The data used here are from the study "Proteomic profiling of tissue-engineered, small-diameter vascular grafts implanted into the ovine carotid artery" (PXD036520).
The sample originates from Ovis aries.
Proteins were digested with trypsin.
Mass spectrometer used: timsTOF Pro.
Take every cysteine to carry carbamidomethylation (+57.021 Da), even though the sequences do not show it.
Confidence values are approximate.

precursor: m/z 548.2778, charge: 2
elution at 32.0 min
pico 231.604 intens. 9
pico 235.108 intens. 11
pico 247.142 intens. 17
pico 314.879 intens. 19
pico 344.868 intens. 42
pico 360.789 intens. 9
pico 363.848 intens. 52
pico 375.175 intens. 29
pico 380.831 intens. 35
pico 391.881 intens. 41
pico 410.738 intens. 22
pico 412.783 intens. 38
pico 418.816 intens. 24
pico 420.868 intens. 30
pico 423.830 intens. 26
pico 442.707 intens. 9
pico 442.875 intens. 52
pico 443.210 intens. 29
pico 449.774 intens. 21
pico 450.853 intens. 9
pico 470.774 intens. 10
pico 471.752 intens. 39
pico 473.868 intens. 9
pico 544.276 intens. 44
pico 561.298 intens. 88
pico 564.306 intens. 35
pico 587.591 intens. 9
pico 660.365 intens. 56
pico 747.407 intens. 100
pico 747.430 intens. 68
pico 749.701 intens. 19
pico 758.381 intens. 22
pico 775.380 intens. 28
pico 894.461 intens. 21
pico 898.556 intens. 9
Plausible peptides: {"SFGGIVSWDK": 0.90}
Mods: none | Molecular formula: C51H74N12O15 | Calculated monoisotopic mass: 1094.5397 Da | Bond coverage: 3 of 9 | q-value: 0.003 | Protein match: Pescadillo homolog (PES1, A0A835ZZP2) | Taxon: Ovis aries | Observed mass: 1094.541 Da
Ion assignments: b2 235.11, b6 561.30, y6 747.41